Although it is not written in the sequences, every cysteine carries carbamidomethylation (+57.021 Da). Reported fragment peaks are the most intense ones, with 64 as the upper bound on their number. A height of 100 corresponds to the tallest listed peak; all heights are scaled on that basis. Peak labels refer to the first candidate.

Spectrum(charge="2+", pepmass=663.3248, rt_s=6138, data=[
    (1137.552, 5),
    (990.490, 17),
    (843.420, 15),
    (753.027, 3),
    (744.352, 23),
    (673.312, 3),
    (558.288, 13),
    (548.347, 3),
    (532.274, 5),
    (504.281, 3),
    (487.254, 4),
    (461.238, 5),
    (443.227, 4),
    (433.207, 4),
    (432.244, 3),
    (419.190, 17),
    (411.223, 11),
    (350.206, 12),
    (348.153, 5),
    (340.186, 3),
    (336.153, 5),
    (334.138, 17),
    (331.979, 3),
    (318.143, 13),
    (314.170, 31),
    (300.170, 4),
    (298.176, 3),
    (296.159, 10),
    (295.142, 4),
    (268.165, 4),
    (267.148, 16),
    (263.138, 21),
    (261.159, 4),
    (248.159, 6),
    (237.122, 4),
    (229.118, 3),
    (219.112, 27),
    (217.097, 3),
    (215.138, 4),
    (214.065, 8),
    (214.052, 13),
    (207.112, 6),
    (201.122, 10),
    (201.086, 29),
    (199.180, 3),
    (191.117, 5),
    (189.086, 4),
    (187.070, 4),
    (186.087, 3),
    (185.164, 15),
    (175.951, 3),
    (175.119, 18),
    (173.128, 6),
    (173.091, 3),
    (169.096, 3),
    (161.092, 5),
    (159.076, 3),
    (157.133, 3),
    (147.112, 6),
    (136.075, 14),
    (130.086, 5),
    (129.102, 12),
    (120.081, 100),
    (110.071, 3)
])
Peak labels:
| m/z | ion |
|---|---|
| 147.112 | y1 +K |
| 248.159 | y2 +T |
| 411.223 | y3 +Y |
| 558.288 | y4 +F |
| 673.312 | y5 +D |
| 744.352 | y6 +A |
| 843.420 | y7 +V |
| 990.490 | y8 +F |
| 1137.552 | y9 +F |
| 189.086 | b2 +TS |
| 336.153 | b3 +F |
| 129.102 | y1-H2O |
| 130.086 | y1-NH3 |
| 318.143 | b3-H2O |
| 161.092 | a2 |
| 334.138 | ADF internal |
| 433.207 | FVAD internal |
| 120.081 | F immonium |
| 136.075 | Y immonium |
Ranking:
1. TSFFVADFYTK (near certain, 99%)
Chemical formula: C65H88N12O18 | Error: +0.8 ppm | Matched intensity: 44% | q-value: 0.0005 | Measured neutral mass: 1324.635 Da

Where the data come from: Proteolytic enzyme: trypsin. Mass spectrometer used: Q Exactive HF.